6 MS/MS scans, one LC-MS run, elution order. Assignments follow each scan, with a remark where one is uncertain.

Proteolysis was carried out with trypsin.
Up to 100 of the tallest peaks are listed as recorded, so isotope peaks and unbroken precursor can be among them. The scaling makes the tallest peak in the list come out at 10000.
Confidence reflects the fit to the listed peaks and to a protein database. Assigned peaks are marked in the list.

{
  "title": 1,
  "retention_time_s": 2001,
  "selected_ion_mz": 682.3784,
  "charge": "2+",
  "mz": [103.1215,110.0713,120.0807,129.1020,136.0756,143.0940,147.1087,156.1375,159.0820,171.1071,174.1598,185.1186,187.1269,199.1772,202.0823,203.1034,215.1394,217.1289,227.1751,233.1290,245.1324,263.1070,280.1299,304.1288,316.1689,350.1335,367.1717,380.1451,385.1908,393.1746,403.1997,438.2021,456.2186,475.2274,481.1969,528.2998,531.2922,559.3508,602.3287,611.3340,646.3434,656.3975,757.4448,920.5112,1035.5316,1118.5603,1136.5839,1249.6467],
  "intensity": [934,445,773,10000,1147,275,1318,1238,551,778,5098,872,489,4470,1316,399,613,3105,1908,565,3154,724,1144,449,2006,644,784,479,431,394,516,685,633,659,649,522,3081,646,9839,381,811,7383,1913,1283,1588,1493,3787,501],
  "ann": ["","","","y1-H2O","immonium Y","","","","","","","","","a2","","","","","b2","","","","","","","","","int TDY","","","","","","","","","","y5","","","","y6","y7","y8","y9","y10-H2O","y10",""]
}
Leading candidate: ILTDYTPPTTLK as its M+1 isotope
Estimated probability: 99%
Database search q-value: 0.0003

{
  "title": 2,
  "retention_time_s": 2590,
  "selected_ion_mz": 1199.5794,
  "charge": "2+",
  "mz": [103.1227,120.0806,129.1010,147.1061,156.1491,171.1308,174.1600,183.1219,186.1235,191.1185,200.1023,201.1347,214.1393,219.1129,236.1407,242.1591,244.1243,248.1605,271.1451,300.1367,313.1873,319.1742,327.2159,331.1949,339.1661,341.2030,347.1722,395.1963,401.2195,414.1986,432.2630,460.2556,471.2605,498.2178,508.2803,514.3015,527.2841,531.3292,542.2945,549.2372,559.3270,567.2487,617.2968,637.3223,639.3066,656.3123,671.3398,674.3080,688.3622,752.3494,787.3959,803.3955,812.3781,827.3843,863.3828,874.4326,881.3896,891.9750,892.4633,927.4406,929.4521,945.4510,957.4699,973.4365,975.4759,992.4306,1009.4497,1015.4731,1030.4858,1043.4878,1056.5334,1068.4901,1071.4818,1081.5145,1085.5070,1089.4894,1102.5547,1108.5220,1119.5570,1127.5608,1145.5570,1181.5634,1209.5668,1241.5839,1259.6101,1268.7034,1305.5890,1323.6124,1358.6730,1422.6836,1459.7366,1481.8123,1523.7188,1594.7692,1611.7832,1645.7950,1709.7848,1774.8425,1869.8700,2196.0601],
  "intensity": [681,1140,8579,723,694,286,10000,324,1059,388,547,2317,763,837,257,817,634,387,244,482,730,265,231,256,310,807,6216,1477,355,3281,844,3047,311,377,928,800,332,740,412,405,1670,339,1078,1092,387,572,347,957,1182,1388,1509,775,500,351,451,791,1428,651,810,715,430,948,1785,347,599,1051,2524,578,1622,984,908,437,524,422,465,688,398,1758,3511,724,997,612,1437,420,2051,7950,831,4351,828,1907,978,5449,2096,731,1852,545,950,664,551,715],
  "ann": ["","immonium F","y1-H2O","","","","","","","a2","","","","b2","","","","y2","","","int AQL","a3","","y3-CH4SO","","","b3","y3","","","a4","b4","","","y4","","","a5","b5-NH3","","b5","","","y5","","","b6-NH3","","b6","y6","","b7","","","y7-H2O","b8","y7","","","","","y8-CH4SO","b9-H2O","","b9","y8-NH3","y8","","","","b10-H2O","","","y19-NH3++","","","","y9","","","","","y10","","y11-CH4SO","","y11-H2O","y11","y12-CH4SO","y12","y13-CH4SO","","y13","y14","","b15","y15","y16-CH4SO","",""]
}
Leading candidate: FAQLVEDATVNTVQEDEIM[+15.9949]TK as its M+1 isotope
Estimated probability: 99%
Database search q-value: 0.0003

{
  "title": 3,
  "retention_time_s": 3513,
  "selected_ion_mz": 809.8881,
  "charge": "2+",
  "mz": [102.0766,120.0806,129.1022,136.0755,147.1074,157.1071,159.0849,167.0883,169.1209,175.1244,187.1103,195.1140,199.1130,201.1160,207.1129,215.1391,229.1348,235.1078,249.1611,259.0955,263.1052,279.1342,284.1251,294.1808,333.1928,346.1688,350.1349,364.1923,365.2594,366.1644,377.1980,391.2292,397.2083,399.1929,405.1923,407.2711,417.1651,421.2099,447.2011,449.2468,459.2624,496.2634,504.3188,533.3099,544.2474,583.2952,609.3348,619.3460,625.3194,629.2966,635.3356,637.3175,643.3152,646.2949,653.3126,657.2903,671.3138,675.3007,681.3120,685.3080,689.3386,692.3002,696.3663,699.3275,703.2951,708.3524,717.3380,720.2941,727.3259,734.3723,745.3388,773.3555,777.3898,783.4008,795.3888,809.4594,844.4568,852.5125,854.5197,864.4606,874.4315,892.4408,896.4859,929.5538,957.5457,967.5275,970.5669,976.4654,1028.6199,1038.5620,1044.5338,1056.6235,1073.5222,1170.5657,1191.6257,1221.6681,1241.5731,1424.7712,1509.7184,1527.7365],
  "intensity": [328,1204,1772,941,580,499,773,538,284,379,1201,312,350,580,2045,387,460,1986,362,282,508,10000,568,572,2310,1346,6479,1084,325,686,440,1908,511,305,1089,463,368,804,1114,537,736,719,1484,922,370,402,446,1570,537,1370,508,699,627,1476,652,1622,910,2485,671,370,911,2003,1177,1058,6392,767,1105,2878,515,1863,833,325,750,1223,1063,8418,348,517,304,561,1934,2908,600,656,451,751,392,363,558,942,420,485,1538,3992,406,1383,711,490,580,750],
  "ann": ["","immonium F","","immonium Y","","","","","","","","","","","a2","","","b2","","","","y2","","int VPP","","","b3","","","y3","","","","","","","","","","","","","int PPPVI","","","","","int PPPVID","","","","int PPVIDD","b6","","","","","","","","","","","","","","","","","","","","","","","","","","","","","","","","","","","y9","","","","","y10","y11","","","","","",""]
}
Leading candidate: SFDVPPPVIDDASPY
Estimated probability: 99%
Error: +3.3 ppm
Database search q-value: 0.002

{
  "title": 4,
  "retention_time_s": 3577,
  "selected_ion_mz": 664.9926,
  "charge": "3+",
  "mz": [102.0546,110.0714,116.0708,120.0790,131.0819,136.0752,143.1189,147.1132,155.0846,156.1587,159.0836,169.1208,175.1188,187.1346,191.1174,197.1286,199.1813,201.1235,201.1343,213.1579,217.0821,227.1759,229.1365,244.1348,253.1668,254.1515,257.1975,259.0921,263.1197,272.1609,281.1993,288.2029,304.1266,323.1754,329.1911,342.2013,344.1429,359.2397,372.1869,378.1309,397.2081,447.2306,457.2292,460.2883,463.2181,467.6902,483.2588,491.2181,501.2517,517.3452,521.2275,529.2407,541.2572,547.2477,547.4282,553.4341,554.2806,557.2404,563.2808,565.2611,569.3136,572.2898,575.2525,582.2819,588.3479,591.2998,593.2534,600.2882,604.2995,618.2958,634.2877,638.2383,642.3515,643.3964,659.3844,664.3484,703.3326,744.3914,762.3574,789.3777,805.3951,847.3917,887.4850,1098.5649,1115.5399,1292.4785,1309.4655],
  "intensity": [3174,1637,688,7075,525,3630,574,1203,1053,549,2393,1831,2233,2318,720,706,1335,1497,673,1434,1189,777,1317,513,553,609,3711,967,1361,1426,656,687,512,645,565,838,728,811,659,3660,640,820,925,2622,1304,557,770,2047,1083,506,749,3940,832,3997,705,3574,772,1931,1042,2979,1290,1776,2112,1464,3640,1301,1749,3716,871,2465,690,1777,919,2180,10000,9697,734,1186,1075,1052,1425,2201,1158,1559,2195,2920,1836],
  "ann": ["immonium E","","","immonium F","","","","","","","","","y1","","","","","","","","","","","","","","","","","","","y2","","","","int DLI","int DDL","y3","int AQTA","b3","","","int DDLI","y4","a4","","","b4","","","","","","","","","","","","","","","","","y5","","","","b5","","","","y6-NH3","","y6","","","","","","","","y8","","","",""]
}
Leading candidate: FDDLIEEENDIAQTALR as its M+1 isotope
Estimated probability: 98%
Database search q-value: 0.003

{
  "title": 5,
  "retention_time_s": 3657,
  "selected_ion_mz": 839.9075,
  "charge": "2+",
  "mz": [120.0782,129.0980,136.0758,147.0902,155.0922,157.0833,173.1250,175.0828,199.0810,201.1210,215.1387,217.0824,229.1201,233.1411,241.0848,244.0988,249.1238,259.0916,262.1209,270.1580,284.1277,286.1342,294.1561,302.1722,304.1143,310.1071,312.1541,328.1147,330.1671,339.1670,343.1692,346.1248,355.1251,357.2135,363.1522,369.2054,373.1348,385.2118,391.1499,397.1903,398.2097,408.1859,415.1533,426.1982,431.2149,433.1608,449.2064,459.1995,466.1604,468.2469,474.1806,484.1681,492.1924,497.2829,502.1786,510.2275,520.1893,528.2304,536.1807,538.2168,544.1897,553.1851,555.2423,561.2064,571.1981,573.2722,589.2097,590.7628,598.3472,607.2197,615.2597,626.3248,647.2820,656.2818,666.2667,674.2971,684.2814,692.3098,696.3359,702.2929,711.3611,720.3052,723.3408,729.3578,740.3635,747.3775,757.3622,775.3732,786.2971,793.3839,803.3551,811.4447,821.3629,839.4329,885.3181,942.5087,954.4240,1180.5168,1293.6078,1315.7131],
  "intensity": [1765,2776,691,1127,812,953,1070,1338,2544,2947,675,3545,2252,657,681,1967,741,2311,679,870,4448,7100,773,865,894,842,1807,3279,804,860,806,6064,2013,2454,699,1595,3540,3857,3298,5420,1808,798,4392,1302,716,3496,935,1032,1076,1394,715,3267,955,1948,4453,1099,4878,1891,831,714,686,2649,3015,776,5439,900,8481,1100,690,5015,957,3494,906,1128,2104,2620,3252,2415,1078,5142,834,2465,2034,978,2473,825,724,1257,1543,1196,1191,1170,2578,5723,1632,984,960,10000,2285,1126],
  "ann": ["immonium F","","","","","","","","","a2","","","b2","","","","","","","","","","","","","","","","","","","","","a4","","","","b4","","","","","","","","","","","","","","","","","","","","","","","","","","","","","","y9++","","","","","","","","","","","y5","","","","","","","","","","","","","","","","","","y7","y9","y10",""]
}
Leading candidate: DLGVIPEEEWDTFK as its M+1 isotope
Estimated probability: 75%

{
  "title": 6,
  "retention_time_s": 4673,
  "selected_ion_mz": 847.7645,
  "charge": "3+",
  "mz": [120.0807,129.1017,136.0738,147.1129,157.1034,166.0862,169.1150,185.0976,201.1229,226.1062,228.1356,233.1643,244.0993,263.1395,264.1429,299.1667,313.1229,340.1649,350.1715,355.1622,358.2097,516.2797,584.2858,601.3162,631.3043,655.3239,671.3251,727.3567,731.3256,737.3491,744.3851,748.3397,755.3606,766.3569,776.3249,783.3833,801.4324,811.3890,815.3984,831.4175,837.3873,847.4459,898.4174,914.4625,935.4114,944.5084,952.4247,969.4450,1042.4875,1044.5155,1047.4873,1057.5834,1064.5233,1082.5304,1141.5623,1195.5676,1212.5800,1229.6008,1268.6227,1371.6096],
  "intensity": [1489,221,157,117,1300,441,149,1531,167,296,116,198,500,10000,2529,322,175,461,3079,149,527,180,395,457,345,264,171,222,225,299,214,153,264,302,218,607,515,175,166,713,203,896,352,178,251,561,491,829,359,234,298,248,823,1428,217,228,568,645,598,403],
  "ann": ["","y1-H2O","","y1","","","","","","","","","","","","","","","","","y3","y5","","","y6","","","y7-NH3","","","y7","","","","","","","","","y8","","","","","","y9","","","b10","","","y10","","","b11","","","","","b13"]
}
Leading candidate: AN[+0.9840]VDVTNQQAVDDLLLSLDGTPNK
Estimated probability: 35%
Other candidates: ANVDVTN[+0.9840]QQAVDDLLLSLDGTPNK (30%); ANVDVTNQQ[+0.9840]AVDDLLLSLDGTPNK (10%); ANVDVTNQ[+0.9840]QAVDDLLLSLDGTPNK (10%)
Positional isomers that this scan does not fully resolve.